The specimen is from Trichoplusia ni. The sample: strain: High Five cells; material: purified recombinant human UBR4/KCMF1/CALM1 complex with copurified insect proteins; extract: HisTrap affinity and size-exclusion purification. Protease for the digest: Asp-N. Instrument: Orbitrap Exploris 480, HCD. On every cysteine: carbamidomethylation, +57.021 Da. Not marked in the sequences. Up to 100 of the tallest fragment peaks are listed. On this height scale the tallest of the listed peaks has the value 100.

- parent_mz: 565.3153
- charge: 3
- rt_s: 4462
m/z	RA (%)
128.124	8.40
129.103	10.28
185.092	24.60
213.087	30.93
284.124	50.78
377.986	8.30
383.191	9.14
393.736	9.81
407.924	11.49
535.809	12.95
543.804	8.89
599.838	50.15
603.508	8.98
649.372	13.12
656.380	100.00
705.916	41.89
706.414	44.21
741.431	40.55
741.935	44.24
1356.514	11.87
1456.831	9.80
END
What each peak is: 535.809 y9++ | 599.838 y10++ +Q | 656.380 y11++ +I | 705.916 y12++ +V | 741.431 y13++ +A | 213.087 b2 +DP | 284.124 b3 +A | 383.191 b4 +V | 185.092 a2 | 706.414 y12++ 13C | 741.935 y13++ 13C
Peptide matches: {"DPAVIQANEQRLARL": "very likely, 90%"}
Chemical formula: C72H124N24O23; Calculated monoisotopic mass: 1692.9271 Da; Share of listed intensity explained: 82%; Bonds covered: 5 of 14; Source protein: Structural maintenance of chromosomes protein (LOC113499145, A0A7E5W3U5); Position in protein: 764-778; Observed mass: 1692.924 Da; Order not fixed by the main ion series: D1-P2, A7-L15